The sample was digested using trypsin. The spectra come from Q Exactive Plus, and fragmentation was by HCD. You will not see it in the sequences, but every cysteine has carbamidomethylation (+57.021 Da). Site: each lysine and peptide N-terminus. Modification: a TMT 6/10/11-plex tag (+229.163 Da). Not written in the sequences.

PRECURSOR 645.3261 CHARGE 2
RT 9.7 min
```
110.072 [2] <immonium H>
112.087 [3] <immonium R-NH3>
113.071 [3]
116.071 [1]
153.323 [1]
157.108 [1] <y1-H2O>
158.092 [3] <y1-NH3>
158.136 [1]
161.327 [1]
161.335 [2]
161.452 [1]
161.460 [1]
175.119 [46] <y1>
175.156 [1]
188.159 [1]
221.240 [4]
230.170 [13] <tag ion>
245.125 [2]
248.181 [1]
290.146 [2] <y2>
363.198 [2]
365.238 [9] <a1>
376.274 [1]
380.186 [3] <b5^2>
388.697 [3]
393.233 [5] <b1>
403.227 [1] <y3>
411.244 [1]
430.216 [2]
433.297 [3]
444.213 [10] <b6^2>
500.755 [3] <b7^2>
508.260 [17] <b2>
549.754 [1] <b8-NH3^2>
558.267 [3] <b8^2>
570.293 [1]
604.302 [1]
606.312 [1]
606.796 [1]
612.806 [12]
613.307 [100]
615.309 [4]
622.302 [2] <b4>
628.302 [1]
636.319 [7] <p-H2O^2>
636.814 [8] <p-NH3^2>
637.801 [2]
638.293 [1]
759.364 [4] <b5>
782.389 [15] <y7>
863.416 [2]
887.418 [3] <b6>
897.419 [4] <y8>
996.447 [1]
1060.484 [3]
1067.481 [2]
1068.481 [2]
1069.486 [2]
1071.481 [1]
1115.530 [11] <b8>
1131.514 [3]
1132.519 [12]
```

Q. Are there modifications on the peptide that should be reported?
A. No.

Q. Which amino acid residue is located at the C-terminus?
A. R (arginine).

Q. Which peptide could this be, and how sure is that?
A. YDGGHQLDR
Match probability: 0.99
Close rivals: nothing close

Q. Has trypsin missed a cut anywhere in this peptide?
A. Missed cleavages: none.

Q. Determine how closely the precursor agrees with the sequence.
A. Expected m/z 645.3254; deviation +1.0 ppm.

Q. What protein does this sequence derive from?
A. DUF1722 domain-containing protein (DQK91_11510, A0A6P1ZGQ4), residues 29 to 37.